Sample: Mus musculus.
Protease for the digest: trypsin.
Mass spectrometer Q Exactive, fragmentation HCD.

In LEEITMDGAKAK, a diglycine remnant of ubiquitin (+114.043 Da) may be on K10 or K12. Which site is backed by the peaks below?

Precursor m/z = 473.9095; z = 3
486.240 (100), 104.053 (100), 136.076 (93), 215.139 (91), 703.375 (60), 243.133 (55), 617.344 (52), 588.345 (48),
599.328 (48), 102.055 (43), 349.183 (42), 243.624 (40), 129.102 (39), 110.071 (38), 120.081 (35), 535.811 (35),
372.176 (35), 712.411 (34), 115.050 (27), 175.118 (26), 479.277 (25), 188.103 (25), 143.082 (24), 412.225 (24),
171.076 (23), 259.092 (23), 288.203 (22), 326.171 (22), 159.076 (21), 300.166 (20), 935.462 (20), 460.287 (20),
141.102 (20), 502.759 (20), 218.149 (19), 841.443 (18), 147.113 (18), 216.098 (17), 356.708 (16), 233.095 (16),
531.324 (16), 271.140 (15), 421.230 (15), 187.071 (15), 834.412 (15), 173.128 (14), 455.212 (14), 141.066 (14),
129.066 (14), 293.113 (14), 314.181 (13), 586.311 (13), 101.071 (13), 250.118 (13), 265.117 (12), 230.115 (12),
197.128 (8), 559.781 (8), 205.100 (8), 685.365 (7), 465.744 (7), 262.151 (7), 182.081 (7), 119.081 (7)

The peptide is LEEITMDGAK[+114.0429]AK, with the modification on K10. Putting the modification on K10 matches y1 at 147.113 and y2 at 218.149; putting it on K12 does not.

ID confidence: 0.99
Identified fragments: 102.055 -> imm. E | 104.053 -> imm. M | 129.102 -> y1-H2O | 147.113 -> y1 | 215.139 -> a2 | 218.149 -> y2 | 243.133 -> b2 | 372.176 -> b3 | 460.287 -> y3 | 531.324 -> y4 | 586.311 -> b5 | 588.345 -> y5 | 685.365 -> y6-H2O | 703.375 -> y6 | 834.412 -> y7 | 935.462 -> y8